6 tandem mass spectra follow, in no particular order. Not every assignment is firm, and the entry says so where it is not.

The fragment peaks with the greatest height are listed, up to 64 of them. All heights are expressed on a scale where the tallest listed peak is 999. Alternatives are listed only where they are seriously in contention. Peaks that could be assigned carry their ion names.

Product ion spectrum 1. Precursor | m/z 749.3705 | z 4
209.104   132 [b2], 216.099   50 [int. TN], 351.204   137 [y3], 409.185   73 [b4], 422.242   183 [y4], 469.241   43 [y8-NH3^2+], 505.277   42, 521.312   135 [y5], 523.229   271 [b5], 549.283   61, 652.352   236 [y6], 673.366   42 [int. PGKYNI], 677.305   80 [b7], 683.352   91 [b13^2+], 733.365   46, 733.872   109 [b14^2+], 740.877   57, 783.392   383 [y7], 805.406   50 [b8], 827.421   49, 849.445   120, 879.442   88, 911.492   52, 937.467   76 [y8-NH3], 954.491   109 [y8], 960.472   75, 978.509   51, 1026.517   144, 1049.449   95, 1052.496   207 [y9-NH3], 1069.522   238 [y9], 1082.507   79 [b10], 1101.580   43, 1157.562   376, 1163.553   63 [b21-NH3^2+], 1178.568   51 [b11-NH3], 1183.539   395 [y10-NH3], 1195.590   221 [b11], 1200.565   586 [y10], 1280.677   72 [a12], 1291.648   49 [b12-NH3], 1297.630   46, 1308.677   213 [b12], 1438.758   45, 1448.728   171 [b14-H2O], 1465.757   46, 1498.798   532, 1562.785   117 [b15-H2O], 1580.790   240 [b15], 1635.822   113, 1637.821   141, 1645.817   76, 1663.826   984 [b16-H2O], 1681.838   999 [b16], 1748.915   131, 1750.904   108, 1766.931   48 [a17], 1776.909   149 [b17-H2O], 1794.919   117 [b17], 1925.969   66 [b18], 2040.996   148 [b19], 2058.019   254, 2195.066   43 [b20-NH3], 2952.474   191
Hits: {"HAAENPGKYNILGTNTIMDK[+43.0058]MMVAGFK": 0.90}
Elemental formula: C130H208N36O39S3
Calculated mass: 2993.4562 Da
Matched intensity: 71%
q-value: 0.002

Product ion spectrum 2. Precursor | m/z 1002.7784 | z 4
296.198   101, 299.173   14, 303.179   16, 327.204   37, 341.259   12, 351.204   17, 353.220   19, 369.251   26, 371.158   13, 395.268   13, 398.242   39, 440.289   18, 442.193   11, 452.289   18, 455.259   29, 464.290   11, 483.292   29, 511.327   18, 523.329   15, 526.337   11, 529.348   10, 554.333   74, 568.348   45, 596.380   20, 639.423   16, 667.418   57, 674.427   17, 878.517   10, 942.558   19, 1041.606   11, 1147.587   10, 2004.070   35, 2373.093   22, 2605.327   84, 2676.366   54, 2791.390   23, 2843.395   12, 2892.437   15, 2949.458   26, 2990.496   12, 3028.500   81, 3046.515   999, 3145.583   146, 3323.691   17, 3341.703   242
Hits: unassigned

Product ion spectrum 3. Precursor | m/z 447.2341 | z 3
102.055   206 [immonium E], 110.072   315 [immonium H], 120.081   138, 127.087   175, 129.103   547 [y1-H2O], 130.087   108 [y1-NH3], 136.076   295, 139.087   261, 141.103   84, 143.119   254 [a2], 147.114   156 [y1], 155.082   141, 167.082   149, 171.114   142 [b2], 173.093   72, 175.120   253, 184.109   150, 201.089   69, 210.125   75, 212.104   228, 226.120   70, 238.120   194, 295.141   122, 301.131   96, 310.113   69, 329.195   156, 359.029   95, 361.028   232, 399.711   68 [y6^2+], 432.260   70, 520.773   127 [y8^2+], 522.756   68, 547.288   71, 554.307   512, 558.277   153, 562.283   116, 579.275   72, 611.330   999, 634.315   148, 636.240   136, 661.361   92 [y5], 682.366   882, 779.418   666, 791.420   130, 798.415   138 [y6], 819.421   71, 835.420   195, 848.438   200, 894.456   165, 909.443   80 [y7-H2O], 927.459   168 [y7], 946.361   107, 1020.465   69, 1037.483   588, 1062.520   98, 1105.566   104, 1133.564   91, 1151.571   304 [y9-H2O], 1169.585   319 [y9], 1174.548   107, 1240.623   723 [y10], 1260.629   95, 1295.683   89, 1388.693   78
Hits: {"VAEIEHAEK[+57.0215]EK": 0.55, "VAEIEHAE[+57.0215]KEK": 0.10, "VAEIEHAEKE[+57.0215]K": 0.10}
The fragments leave the site open.

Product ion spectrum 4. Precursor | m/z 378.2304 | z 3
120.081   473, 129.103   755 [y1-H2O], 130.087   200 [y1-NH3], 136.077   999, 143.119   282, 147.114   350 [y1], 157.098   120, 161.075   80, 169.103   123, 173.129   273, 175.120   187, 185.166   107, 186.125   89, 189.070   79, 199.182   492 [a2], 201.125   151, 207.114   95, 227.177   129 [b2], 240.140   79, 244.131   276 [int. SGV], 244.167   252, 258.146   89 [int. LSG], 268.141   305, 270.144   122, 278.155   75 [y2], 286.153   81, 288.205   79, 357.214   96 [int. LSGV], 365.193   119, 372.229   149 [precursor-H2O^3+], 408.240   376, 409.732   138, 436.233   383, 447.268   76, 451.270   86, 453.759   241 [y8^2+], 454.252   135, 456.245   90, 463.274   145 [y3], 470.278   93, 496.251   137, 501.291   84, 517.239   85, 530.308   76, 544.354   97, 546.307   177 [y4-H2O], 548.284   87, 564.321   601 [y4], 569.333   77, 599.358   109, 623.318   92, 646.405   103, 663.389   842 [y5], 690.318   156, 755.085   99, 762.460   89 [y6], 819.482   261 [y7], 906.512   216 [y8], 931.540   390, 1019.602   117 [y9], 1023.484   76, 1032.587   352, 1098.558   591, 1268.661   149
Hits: {"ILSGVVTK[+57.0215]MK": 0.75}

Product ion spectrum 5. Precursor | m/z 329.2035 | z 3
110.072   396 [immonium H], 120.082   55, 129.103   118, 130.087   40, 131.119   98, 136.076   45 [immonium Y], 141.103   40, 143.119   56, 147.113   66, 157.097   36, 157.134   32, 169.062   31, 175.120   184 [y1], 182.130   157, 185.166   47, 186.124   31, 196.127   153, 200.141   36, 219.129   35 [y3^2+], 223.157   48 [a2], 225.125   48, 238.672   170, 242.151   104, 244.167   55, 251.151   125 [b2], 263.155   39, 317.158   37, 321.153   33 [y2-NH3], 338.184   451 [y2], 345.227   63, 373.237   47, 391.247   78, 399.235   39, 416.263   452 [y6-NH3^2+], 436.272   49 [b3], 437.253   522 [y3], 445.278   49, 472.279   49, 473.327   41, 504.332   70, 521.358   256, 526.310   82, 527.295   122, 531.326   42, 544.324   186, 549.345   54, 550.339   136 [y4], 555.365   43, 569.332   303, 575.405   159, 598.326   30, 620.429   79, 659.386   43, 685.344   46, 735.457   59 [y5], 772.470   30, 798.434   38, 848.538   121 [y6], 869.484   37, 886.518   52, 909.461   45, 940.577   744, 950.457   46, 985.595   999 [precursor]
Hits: {"HLK[+57.0215]IVYR": 0.90}
Elemental formula: C46H76N14O10
Calculated mass: 984.5869 Da
Matched intensity: 46%
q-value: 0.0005

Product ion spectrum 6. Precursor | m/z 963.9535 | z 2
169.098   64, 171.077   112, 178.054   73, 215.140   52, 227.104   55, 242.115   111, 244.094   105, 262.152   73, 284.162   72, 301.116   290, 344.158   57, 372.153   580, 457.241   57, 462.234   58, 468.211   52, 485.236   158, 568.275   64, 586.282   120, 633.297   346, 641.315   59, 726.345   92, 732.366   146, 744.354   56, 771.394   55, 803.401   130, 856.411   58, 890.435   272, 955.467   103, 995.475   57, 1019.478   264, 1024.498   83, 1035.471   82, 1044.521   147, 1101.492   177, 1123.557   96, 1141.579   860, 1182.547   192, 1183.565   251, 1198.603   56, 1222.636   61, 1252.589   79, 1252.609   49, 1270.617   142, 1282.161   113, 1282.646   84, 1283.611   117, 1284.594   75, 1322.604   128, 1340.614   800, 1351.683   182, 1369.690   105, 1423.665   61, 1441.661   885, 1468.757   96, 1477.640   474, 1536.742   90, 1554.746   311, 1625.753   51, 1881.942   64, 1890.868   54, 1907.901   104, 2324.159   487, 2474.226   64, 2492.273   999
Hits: unknown

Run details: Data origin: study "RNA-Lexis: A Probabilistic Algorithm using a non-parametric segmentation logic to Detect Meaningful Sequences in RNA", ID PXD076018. The sample derives from Homo sapiens. Protein cleavage by trypsin. Spectra from Orbitrap Exploris 480. Charge deconvolution was applied to those fragments whose charge was readable.